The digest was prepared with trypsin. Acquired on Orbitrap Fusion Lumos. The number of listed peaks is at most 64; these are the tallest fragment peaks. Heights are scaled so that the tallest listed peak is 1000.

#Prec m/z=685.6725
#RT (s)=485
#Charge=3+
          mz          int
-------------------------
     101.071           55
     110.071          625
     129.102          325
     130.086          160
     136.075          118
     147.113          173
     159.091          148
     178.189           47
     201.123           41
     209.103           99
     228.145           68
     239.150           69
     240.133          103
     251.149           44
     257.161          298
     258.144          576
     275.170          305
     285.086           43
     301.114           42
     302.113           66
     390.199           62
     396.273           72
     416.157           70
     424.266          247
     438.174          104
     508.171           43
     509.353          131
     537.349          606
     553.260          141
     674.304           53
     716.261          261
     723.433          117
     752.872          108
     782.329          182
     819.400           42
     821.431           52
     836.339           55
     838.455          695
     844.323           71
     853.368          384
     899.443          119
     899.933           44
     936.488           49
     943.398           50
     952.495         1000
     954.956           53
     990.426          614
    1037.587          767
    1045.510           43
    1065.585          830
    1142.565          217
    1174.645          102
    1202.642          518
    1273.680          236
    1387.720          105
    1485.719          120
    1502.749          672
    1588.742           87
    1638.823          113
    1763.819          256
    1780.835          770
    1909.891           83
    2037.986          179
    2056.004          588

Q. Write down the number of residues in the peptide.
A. 17 residues long.

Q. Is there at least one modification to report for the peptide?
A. None.

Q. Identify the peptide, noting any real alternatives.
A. {"RAPVIWDNIHANDYDQK": "99%"}

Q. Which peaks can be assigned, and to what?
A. 147.113 -> y1, 275.170 -> y2, 390.199 -> y3, 553.260 -> y4, 782.329 -> y6, 853.368 -> y7, 990.426 -> y8, 228.145 -> b2, 424.266 -> b4, 537.349 -> b5, 723.433 -> b6, 838.455 -> b7, 952.495 -> b8, 1065.585 -> b9, 1202.642 -> b10, 1273.680 -> b11, 1387.720 -> b12, 1502.749 -> b13, 1780.835 -> b15, 954.956 -> b16++, 129.102 -> y1-H2O, 130.086 -> y1-NH3, 257.161 -> y2-H2O, 258.144 -> y2-NH3, 836.339 -> y7-NH3, 821.431 -> b7-NH3, 1485.719 -> b13-NH3, 1763.819 -> b15-NH3, 396.273 -> a4, 509.353 -> a5, 1037.587 -> a9, 1174.645 -> a10, 209.103 -> internal HA, 251.149 -> internal IH, 301.114 -> internal AND, 302.113 -> internal WD, 416.157 -> internal WDN, 438.174 -> internal HAND, 508.171 -> internal NDYD, 101.071 -> imm(Q), 110.071 -> imm(H), 136.075 -> imm(Y), 159.091 -> imm(W)

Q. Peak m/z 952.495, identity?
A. Identity of m/z 952.495: b8 - the first 8 residues (RAPVIWDN), charge 1+.

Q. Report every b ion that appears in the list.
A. b2, b4, b5, b6, b7, b8, b9, b10, b11, b12, b13, b15 and b16.

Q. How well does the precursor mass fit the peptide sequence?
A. -0.6 ppm, based on a calculated m/z of 685.6729.

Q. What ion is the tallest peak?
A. The identity of the m/z 952.495 peak is b8: the first 8 residues (RAPVIWDN), charge 1+.